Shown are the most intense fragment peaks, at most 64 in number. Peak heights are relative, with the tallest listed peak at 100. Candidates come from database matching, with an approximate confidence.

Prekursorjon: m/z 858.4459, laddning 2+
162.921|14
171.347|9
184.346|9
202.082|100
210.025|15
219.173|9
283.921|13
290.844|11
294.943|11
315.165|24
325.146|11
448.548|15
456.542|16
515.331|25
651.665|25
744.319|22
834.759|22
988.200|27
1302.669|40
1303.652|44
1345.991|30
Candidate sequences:
  SNLVDTTNQVEVLQR: 90%
Chemical formula: C71H122N22O27
Precursor mass error: -4.5 ppm
Explained intensity: 39%
Bond coverage: 4 of 14
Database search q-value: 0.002
Observed mass: 1714.877 Da
Labelled peaks:
202.082 → b(2)
1302.669 → y(11)
515.331 → y(4)
315.165 → b(3)

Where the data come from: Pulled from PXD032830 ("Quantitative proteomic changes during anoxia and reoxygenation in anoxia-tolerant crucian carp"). The study asks how the proteome of the anoxia-tolerant crucian carp responds to anoxia and reoxygenation. Brain, heart and liver from fish kept in normoxia, five days of anoxia, or five days of anoxia plus one day of reoxygenation (six fish per group) were analysed by label-free proteomics. Experimental condition: organism: Carassius carassius. The proteins had been digested by trypsin. Spectrometer: Q Exactive.